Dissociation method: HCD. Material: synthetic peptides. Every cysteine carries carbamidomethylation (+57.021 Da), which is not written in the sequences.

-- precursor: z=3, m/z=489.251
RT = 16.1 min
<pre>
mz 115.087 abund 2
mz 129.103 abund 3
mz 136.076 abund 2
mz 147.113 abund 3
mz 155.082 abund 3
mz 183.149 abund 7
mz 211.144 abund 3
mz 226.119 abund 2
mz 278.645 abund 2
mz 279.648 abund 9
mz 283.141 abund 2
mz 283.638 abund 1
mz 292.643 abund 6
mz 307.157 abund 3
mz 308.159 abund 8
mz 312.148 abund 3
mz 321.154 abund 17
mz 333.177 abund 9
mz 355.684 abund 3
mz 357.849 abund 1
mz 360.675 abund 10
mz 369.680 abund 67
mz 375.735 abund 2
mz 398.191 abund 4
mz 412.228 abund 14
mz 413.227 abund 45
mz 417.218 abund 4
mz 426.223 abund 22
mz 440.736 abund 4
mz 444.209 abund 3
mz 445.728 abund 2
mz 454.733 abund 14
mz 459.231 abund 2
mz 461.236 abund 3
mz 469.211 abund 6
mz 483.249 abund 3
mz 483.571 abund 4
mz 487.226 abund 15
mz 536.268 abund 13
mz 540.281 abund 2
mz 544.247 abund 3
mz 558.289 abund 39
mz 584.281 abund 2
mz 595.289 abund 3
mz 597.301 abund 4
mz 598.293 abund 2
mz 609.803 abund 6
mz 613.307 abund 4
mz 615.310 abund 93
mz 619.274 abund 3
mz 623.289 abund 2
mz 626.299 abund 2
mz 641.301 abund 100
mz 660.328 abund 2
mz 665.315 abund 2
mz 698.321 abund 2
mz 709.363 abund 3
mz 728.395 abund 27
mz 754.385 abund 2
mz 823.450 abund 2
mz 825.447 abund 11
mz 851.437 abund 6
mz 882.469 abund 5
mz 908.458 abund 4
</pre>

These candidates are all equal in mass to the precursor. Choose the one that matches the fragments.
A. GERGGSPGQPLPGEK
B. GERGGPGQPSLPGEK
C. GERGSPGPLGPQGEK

Answer: C (GERGSPGPLGPQGEK). Matched b and y ion counts: 9 for A, 3 for B and 22 for C.

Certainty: very strong, 99%
What each peak is: y1 +K at 147.113, y3 +GE at 333.177, y4 +Q at 461.236, y5 +P at 558.289, y5 2+ at 279.648, y6 +G at 615.310, y6 2+ at 308.159, y7 +L at 728.395, y8 +P at 825.447, y8 2+ at 413.227, y9 +G at 882.469, b5 at 487.226, b6 +P at 584.281, b6 2+ at 292.643, b7 +G at 641.301, b7 2+ at 321.154, b8 2+ +P at 369.680, b9 +L at 851.437, b9 2+ at 426.223, b10 +G at 908.458, b10 2+ at 454.733, b14 2+ at 660.328, y1-H2O at 129.103, y4-NH3 at 444.209, y5-H2O at 540.281, y6-H2O at 597.301, b5-H2O at 469.211, b6-H2O 2+ at 283.638, b7-H2O at 623.289, b7-H2O 2+ at 312.148, b8-H2O 2+ at 360.675, b9-H2O 2+ at 417.218, b10-H2O 2+ at 445.728, a5 at 459.231, a7 at 613.307, precursor-H2O 3+ at 483.249, precursor-NH3 3+ at 483.571, internal PG at 155.082, internal PL-CO at 183.149, internal PL at 211.144, internal PQ at 226.119, internal GPQ at 283.141